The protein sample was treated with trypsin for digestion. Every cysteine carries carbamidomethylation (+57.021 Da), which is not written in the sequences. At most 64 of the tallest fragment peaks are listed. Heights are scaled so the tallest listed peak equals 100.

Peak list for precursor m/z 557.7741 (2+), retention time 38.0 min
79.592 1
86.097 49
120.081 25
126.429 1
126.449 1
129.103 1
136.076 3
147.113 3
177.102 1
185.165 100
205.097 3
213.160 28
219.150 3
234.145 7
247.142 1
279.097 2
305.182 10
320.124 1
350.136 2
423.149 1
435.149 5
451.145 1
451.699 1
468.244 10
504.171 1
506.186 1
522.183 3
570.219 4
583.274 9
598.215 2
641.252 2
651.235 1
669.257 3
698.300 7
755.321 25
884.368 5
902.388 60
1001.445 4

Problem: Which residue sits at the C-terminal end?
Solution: Lysine, i.e. K.

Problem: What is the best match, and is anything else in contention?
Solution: LVFGDDYASK [confident]

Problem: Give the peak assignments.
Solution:
* 86.097 = L/I immonium
* 120.081 = F immonium
* 129.103 = y1-H2O
* 136.076 = Y immonium
* 147.113 = y1
* 177.102 = internal FG-CO
* 185.165 = a2
* 205.097 = internal FG
* 213.160 = b2
* 219.150 = internal VF-CO
* 234.145 = y2
* 247.142 = internal VF
* 279.097 = internal DY
* 305.182 = y3
* 320.124 = internal FGD
* 350.136 = internal DYA
* 435.149 = internal FGDD
* 451.145 = internal GDDY
* 451.699 = y8²⁺
* 468.244 = y4
* 583.274 = y5
* 698.300 = y6
* 755.321 = y7
* 902.388 = y8

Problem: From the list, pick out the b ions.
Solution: b2.

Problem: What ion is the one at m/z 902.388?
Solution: That's y8 at m/z 902.388, in other words the last 8 residues (FGDDYASK), charge 1+.